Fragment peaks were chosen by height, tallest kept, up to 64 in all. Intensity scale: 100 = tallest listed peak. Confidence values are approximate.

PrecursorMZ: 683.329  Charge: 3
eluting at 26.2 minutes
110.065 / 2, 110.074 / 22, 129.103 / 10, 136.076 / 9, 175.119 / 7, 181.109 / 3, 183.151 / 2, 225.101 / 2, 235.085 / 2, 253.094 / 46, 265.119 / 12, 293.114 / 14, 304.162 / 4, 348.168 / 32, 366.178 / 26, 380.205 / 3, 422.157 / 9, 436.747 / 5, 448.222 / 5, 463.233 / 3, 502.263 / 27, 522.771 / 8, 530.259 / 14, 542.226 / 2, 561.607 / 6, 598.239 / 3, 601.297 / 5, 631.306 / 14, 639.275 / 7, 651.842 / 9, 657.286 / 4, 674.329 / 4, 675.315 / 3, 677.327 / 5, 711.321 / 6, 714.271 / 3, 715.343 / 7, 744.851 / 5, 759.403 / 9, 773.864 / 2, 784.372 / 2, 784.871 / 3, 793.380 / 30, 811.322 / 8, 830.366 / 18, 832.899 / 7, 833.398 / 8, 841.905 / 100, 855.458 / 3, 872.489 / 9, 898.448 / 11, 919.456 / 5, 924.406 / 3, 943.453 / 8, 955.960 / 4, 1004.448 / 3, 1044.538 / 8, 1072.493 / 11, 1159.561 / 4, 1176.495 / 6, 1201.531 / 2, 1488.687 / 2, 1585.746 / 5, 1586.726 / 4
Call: HDLPPGGSQDGDLKEPTER
Certainty: 99%
Next best: none
Mods: none; Monoisotopic mass: 2046.9607 Da; Intensity explained: 70%; Residues whose order the peaks leave open: S8-Q9, G11-D12, P16-T17
Fragment assignments:
110.065 / 2 "none", 110.074 / 22 "imm. H", 129.103 / 10 "none", 136.076 / 9 "none", 175.119 / 7 "y1", 181.109 / 3 "none", 183.151 / 2 "none", 225.101 / 2 "a2", 235.085 / 2 "b2-H2O", 253.094 / 46 "b2", 265.119 / 12 "none", 293.114 / 14 "none", 304.162 / 4 "y2", 348.168 / 32 "b3-H2O", 366.178 / 26 "b3", 380.205 / 3 "y6++", 422.157 / 9 "none", 436.747 / 5 "y7++", 448.222 / 5 "none", 463.233 / 3 "b4", 502.263 / 27 "y4", 522.771 / 8 "y9++", 530.259 / 14 "none", 542.226 / 2 "none", 561.607 / 6 "y16+++", 598.239 / 3 "none", 601.297 / 5 "none", 631.306 / 14 "y5", 639.275 / 7 "none", 651.842 / 9 "none", 657.286 / 4 "none", 674.329 / 4 "b7", 675.315 / 3 "none", 677.327 / 5 "parent-H2O+++", 711.321 / 6 "none", 714.271 / 3 "none", 715.343 / 7 "none", 744.851 / 5 "y14++", 759.403 / 9 "y6", 773.864 / 2 "b15++", 784.372 / 2 "y15-H2O++", 784.871 / 3 "y15-NH3++", 793.380 / 30 "y15++", 811.322 / 8 "none", 830.366 / 18 "none", 832.899 / 7 "y16-H2O++", 833.398 / 8 "y16-NH3++", 841.905 / 100 "y16++", 855.458 / 3 "y7-NH3", 872.489 / 9 "y7", 898.448 / 11 "y17++", 919.456 / 5 "none", 924.406 / 3 "none", 943.453 / 8 "none", 955.960 / 4 "y18++", 1004.448 / 3 "b10", 1044.538 / 8 "y9", 1072.493 / 11 "none", 1159.561 / 4 "y10", 1176.495 / 6 "b12", 1201.531 / 2 "none", 1488.687 / 2 "y14", 1585.746 / 5 "y15", 1586.726 / 4 "none"

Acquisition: Organism: Homo sapiens. Dissociation method: HCD.